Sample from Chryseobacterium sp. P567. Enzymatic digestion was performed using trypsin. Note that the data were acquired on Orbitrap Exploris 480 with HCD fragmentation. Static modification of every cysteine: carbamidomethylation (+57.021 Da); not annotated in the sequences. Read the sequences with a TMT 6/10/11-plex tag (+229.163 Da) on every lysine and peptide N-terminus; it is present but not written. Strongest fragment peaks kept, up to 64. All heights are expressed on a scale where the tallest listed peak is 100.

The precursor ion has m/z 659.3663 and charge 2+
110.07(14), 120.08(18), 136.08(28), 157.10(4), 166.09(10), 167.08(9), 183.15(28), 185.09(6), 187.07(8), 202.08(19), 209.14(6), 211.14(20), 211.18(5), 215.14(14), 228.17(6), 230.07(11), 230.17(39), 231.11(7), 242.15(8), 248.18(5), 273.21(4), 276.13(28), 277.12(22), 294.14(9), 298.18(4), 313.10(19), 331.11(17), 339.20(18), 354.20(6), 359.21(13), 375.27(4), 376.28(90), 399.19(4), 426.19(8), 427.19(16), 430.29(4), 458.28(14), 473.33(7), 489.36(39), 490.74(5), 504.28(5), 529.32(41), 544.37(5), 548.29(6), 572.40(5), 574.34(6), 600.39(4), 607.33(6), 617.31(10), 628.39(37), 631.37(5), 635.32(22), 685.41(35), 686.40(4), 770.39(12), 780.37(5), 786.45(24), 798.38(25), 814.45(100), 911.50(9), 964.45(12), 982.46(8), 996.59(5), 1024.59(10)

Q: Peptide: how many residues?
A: Number of residues: 10.

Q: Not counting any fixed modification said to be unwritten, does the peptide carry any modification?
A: None to report.

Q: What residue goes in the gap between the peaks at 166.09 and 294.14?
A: The step is 128.05; glutamine (Q) has residue mass 128.06 and matches it.

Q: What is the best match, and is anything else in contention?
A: EVAVGEPLQF (prob. 99%)

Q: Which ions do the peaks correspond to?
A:
b6: 814.45
b3: 529.32
cleaved tag: 230.17
b4: 628.39
b5: 685.41
y2-H2O: 276.13
a6: 786.45
y2-NH3: 277.12
int PLQ: 339.20
Imm-F: 120.08
b2: 458.28
b1: 359.21
b8: 1024.59
y1: 166.09
y2: 294.14
b7: 911.50
y4: 504.28
a8: 996.59
a4: 600.39
a2: 430.29

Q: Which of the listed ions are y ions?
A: y1, y2 and y4.

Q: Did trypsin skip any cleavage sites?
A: Missed sites: 0.

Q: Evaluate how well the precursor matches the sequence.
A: A theoretical m/z of 659.3662 puts the error at +0.1 ppm.

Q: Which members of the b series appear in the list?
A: b1, b2, b3, b4, b5, b6, b7 and b8.